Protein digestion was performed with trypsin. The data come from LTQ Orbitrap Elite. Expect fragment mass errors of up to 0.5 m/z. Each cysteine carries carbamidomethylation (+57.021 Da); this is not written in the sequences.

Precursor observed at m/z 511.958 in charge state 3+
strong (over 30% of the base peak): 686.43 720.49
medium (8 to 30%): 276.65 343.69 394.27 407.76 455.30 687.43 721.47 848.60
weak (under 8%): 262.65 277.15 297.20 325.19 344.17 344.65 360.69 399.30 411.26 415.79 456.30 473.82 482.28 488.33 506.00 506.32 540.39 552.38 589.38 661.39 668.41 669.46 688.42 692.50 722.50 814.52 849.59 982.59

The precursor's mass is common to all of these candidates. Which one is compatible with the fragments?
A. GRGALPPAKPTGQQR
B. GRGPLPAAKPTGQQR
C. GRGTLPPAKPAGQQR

Option A: GRGALPPAKPTGQQR. Totals of matched b and y ions: 15 for A, 11 for B and 2 for C.

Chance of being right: 0.99
Assignments:
276.65 b6 2+
343.69 y6 2+ or b11-H2O 3+
407.76 y7 2+
415.79 b9-H2O 2+
455.30 b5
456.30 b5 iso1
488.33 y4
540.39 y10 2+
589.38 y5
668.41 y6-H2O
669.46 y6-H2O iso1
686.43 y6
687.43 y6 iso1
720.49 b8
721.47 b8 iso1
814.52 y7
848.60 b9
849.59 b9 iso1
982.59 y9